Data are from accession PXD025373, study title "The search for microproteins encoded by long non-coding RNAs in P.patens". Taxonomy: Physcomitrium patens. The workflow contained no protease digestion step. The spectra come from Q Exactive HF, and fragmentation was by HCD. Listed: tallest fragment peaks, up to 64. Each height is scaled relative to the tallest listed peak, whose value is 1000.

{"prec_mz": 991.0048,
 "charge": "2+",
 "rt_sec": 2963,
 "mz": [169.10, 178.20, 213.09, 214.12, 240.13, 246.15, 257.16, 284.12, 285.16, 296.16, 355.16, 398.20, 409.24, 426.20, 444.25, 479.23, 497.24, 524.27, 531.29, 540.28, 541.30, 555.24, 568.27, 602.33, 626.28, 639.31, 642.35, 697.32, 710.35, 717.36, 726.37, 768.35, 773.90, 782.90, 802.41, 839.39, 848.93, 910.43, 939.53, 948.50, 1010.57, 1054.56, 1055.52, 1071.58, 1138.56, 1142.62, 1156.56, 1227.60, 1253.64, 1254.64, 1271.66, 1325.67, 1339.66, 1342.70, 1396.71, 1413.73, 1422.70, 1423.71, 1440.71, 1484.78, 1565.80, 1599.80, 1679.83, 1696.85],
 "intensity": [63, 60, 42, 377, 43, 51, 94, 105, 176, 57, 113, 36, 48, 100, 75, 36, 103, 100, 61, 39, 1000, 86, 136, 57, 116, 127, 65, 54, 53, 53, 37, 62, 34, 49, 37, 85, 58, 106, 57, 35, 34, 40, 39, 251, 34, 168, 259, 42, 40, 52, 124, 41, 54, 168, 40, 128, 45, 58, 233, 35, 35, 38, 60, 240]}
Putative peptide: AAAAPDAAAEAPKGFTPPTLN
Match probability: 0.99
PTMs: none
Molecular formula: C88H137N23O29
Precursor error: -0.1 ppm
Cleavages seen: 13 of 20
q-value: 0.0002
Protein's organism: Physcomitrium patens
Ions assigned: int(AP) at 169.10, int(PD) at 213.09, b3+ at 214.12, int(AAP) at 240.13, y2+ at 246.15, a4+ at 257.16, int(APD) at 284.12, b4+ at 285.16, int(TPP) at 296.16, int(AAPD) at 355.16, int(PPTL) at 409.24, int(PDAAA) at 426.20, y4+ at 444.25, b6-H2O+ at 479.23, b6+ at 497.24, y5-NH3+ at 524.27, int(PKGFT) at 531.29, a7+ at 540.28, y5+ at 541.30, int(PDAAAE) at 555.24, b7+ at 568.27, b8+ at 639.31, y6+ at 642.35, b9+ at 710.35, b10+ at 839.39, y17++ at 848.93, b11+ at 910.43, y10-NH3+ at 1054.56, y10+ at 1071.58, y11+ at 1142.62, y12-NH3+ at 1254.64, y12+ at 1271.66, y13-NH3+ at 1325.67, b15+ at 1339.66, y13+ at 1342.70, y14-NH3+ at 1396.71, y14+ at 1413.73, b16-H2O+ at 1422.70, b16-H2O+ 13C at 1423.71, b16+ at 1440.71, y15+ at 1484.78, y16+ at 1599.80, y17-NH3+ at 1679.83, y17+ at 1696.85